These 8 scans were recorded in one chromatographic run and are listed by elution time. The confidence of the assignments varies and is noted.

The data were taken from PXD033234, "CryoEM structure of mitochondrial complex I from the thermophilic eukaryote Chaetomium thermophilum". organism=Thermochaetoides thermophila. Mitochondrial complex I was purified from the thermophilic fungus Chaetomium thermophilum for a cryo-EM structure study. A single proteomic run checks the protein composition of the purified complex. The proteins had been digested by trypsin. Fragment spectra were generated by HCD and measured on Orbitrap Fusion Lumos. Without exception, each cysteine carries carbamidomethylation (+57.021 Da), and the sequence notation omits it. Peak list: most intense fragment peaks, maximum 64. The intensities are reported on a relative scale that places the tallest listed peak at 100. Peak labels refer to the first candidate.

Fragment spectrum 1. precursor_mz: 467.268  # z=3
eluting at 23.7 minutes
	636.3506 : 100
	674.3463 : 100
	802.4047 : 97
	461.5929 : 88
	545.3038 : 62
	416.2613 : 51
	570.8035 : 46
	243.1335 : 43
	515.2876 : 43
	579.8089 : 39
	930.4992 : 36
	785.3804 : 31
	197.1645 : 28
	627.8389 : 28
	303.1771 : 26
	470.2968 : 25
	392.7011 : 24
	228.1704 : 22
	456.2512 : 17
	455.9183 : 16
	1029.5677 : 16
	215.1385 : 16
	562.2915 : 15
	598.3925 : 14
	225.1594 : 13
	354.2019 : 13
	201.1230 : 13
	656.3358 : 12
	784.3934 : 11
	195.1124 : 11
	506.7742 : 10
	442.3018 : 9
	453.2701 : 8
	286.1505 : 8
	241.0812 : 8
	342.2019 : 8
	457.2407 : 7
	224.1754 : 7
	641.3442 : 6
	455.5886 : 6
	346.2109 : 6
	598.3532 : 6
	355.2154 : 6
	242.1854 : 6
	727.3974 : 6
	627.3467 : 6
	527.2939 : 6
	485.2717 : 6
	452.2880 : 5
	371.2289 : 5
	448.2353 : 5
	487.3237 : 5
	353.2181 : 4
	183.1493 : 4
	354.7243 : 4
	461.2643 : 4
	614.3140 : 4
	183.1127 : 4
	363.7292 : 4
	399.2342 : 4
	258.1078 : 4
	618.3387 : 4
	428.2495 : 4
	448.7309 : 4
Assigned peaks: 215.1385 [int(LE-CO)], 224.1754 [b2-H2O], 225.1594 [b2-NH3], 228.1704 [int(VK)], 242.1854 [b2], 243.1335 [int(LE)], 258.1078 [int(QE)], 286.1505 [y2-NH3], 303.1771 [y2], 342.2019 [int(LEV)], 353.2181 [b3-H2O], 354.2019 [b3-NH3], 354.7243 [b6-H2O^2], 355.2154 [b6-NH3^2], 363.7292 [b6^2], 371.2289 [b3], 392.7011 [y6-H2O^2], 399.2342 [y3-NH3], 416.2613 [y3], 428.2495 [b7^2], 442.3018 [a4], 452.2880 [b4-H2O], 453.2701 [b4-NH3], 457.2407 [y7-NH3^2], 461.2643 [precursor-H2O^3], 461.5929 [precursor-NH3^3], 470.2968 [b4], 485.2717 [int(EVKQ)], 506.7742 [y8-NH3^2], 515.2876 [y8^2], 527.2939 [y4-H2O], 545.3038 [y4], 570.8035 [y9-H2O^2], 579.8089 [y9^2], 598.3925 [b5], 627.3467 [y10-H2O^2], 627.8389 [y10-NH3^2], 636.3506 [y10^2], 656.3358 [y5-H2O], 674.3463 [y5], 784.3934 [y6-H2O], 785.3804 [y6-NH3], 802.4047 [y6], 930.4992 [y7], 1029.5677 [y8]
What it could be:
  KLEVKQEELQR [99%]
Formula: C60H106N18O20
From protein: Glucosidase 2 subunit beta (CTHT_0046400, G0S9M2)

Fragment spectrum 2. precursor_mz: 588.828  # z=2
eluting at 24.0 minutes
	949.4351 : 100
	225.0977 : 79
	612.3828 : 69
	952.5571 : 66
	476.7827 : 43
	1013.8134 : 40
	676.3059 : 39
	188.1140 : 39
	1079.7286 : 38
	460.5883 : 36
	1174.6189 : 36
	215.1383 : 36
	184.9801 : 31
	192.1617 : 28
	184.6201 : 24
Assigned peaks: 225.0977 [b2], 476.7827 [y9^2], 612.3828 [y6], 952.5571 [y9]
What it could be:
  SHPKDPIGIGR [60%]

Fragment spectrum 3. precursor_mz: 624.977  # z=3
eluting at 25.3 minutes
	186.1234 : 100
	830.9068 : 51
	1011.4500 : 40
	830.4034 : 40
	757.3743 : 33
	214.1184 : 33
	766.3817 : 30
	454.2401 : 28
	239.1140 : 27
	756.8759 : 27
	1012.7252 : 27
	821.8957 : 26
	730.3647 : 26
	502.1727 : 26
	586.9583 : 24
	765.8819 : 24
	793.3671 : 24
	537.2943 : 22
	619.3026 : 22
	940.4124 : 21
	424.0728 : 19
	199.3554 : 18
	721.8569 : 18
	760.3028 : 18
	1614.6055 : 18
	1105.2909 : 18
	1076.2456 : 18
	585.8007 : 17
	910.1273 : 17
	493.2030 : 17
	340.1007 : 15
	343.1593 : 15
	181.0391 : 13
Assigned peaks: 186.1234 [a2], 214.1184 [b2], 343.1593 [b3], 537.2943 [y9^2], 585.8007 [y10-H2O^2], 586.9583 [y16^3], 619.3026 [precursor-NH3^3], 721.8569 [y13-NH3^2], 730.3647 [y13^2], 756.8759 [y14-H2O^2], 757.3743 [y14-NH3^2], 765.8819 [y14^2], 766.3817 [y14^2 iso1], 793.3671 [b15^2], 821.8957 [y15-NH3^2], 830.4034 [y15^2], 830.9068 [y15^2 iso1]
What it could be:
  NVEAVGDDTRGADRELR [90%]
Formula: C74H125N27O30
From protein: SNAP receptor-like protein (CTHT_0015850, G0S236)

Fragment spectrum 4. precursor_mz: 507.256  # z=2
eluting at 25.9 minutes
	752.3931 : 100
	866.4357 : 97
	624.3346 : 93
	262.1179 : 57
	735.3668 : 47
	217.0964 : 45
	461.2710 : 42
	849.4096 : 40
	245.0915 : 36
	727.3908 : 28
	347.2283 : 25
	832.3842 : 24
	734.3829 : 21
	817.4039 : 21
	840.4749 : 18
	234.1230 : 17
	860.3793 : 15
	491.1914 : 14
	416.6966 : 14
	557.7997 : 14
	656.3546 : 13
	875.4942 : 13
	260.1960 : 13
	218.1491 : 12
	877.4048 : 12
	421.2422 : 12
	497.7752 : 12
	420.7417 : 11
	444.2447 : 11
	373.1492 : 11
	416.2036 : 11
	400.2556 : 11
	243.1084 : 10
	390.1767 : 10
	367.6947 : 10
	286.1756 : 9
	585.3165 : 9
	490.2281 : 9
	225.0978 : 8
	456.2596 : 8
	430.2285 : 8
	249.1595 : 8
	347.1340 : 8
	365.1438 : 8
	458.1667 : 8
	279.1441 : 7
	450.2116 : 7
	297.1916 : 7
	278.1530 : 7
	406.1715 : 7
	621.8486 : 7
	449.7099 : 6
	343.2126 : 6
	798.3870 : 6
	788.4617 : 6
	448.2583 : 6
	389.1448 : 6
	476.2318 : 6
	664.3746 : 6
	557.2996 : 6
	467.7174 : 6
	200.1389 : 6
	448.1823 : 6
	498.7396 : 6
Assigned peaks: 234.1230 [a2], 243.1084 [int(NQ)], 245.0915 [b2-NH3], 260.1960 [y2], 262.1179 [b2], 347.1340 [int(YNS-H2O)], 347.2283 [y3], 365.1438 [int(YNS)], 367.6947 [y6-H2O^2], 373.1492 [b3-NH3], 390.1767 [b3], 406.1715 [int(NQY)], 444.2447 [y4-NH3], 461.2710 [y4], 498.7396 [precursor-NH3^2], 624.3346 [y5], 734.3829 [y6-H2O], 735.3668 [y6-NH3], 752.3931 [y6], 849.4096 [y7-NH3], 866.4357 [y7]
What it could be:
  FNQYNSIK [99%]
Formula: C46H68N12O14
From protein: V-type proton ATPase subunit C (CTHT_0059350, G0SEQ7)

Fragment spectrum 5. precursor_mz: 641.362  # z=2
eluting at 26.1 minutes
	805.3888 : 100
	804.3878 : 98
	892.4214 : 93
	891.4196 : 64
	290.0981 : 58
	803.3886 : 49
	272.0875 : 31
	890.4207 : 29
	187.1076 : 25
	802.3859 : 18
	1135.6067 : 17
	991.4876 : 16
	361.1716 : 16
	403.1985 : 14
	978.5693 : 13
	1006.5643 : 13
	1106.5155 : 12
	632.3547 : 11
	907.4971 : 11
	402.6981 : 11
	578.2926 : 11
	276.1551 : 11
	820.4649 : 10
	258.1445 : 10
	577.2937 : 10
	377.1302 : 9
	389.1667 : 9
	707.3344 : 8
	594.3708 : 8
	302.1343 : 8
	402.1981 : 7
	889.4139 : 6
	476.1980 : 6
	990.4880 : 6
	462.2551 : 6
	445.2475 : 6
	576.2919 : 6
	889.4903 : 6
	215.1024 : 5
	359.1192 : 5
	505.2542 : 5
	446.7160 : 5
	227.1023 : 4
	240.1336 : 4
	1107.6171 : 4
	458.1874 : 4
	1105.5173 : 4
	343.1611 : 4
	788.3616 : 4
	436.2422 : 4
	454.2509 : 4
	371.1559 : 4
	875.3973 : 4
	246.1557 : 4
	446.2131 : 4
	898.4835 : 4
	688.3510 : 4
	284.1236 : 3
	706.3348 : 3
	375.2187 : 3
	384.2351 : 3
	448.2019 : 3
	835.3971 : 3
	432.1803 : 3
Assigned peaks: 258.1445 [y2-H2O], 276.1551 [y2], 375.2187 [y3], 384.2351 [b3], 445.2475 [b8-H2O^2], 454.2509 [b8^2], 462.2551 [y4], 594.3708 [b5], 632.3547 [precursor-H2O^2], 688.3510 [y6], 820.4649 [b7], 889.4903 [b8-H2O], 898.4835 [y8], 907.4971 [b8], 978.5693 [a9], 1006.5643 [b9], 1107.6171 [a10], 1135.6067 [b10]
What it could be:
  QVRPLPESVEK [90%]
Formula: C56H96N16O18
From protein: MICOS complex subunit mic19 (CTHT_0012250, G0S140)

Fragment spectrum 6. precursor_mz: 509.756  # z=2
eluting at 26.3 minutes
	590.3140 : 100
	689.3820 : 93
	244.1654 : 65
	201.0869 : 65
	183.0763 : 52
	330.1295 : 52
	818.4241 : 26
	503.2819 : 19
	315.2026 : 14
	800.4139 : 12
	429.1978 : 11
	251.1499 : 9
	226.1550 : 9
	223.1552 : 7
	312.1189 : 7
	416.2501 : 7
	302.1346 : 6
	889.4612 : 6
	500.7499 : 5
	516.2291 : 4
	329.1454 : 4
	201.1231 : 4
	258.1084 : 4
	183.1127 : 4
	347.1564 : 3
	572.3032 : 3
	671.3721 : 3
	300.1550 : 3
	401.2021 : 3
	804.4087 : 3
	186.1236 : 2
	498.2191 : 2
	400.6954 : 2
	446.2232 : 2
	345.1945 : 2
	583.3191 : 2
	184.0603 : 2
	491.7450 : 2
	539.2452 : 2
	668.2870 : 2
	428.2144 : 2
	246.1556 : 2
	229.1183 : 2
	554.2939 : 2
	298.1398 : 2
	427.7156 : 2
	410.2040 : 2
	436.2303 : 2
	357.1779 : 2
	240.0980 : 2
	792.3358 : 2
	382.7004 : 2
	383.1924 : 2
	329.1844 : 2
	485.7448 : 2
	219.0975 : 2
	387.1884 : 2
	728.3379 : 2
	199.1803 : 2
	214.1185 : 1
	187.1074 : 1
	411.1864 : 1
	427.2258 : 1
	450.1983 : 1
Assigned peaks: 183.0763 [b2-H2O], 187.1074 [int(VS)], 201.0869 [b2], 201.1231 [int(EV-CO)], 226.1550 [y2-H2O], 229.1183 [int(EV)], 244.1654 [y2], 300.1550 [int(AEV)], 302.1346 [a3], 312.1189 [b3-H2O], 315.2026 [y3], 330.1295 [b3], 345.1945 [y7^2], 347.1564 [int(SSTA)], 357.1779 [int(STAP)], 387.1884 [int(AEVS)], 401.2021 [y8-NH3^2], 411.1864 [b4-H2O], 416.2501 [y4], 429.1978 [b4], 436.2303 [y9-H2O^2], 498.2191 [b5-H2O], 500.7499 [precursor-H2O^2], 503.2819 [y5], 516.2291 [b5], 572.3032 [y6-H2O], 590.3140 [y6], 671.3721 [y7-H2O], 689.3820 [y7], 800.4139 [y8-H2O], 818.4241 [y8], 889.4612 [y9]
What it could be:
  (ac)-SAEVSSTAPK [99%]
Formula: C42H71N11O18
From protein: Uncharacterized protein (CTHT_0021640, G0S3L0)

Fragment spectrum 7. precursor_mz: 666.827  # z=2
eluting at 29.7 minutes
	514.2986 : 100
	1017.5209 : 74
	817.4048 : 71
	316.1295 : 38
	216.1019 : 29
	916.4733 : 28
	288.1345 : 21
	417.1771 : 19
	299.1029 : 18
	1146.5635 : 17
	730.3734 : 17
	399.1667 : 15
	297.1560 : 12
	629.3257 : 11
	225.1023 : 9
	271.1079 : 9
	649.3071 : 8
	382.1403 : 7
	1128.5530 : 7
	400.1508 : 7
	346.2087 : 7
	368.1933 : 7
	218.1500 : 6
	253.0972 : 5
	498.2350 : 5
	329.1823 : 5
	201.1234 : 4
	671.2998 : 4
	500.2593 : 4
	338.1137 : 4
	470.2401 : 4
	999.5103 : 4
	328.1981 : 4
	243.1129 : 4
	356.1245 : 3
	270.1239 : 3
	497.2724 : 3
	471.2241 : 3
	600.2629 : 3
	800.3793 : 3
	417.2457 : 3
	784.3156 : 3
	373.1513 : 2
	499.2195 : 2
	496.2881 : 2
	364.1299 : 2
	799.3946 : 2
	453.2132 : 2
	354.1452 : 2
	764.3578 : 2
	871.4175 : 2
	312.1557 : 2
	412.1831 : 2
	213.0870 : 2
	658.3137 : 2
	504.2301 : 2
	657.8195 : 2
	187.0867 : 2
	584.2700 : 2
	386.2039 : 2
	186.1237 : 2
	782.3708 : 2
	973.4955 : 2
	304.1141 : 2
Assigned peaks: 201.1234 [y2-NH3], 213.0870 [int(DP)], 218.1500 [y2], 288.1345 [a2], 297.1560 [int(PAQ)], 304.1141 [int(STD)], 316.1295 [b2], 328.1981 [y3-H2O], 329.1823 [y3-NH3], 346.2087 [y3], 368.1933 [int(PAQA)], 399.1667 [b3-H2O], 412.1831 [int(DPAQ)], 417.1771 [b3], 417.2457 [y4], 497.2724 [y5-NH3], 498.2350 [b4-H2O], 500.2593 [y10-H2O^2], 514.2986 [y5], 629.3257 [y6], 657.8195 [precursor-H2O^2], 658.3137 [precursor-NH3^2], 730.3734 [y7], 799.3946 [y8-H2O], 800.3793 [y8-NH3], 817.4048 [y8], 916.4733 [y9], 999.5103 [y10-H2O], 1017.5209 [y10], 1128.5530 [y11-H2O], 1146.5635 [y11]
What it could be:
  WETVSTDPAQAK [99%]
Formula: C58H89N15O21
From protein: Putative UPF0619 GPI-anchored membrane protein (CTHT_0072360, G0SFW3)

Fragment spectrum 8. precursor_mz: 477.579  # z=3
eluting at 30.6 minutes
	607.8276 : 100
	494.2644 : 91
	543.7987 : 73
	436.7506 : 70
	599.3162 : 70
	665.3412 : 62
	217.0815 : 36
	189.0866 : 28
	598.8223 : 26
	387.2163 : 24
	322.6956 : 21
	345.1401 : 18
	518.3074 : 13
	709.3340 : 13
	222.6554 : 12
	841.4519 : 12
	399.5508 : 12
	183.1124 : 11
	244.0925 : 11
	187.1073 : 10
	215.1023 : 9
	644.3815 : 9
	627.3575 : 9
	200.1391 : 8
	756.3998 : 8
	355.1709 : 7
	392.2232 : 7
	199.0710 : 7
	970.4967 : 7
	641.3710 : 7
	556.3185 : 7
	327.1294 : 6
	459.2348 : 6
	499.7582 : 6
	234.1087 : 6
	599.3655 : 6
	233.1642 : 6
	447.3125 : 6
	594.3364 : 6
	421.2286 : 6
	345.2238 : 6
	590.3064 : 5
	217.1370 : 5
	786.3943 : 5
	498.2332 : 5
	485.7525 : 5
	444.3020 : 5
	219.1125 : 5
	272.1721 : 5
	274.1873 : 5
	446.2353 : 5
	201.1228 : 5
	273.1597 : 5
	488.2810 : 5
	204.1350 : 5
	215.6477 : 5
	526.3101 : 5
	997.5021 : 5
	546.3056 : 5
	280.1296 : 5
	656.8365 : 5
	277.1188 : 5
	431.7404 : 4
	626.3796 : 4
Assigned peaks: 187.1073 [int(VD-CO)], 189.0866 [a2], 199.0710 [b2-H2O], 215.1023 [int(VD)], 217.0815 [b2], 222.6554 [y3^2], 244.0925 [int(DQ)], 322.6956 [y5^2], 327.1294 [b3-H2O], 345.1401 [b3], 387.2163 [y6^2], 436.7506 [y7^2], 444.3020 [y3], 485.7525 [y8-NH3^2], 494.2644 [y8^2], 543.7987 [y9^2], 556.3185 [y4-NH3], 598.8223 [y10-H2O^2], 599.3162 [y10-NH3^2], 607.8276 [y10^2], 627.3575 [y5-NH3], 644.3815 [y5], 665.3412 [y11^2], 756.3998 [y6-NH3], 970.4967 [y8-NH3]
What it could be:
  TDQVDVEAELRR [99%]
Formula: C58H99N19O23
From protein: Putative amino acid sensor-independent protein (CTHT_0033910, G0S623)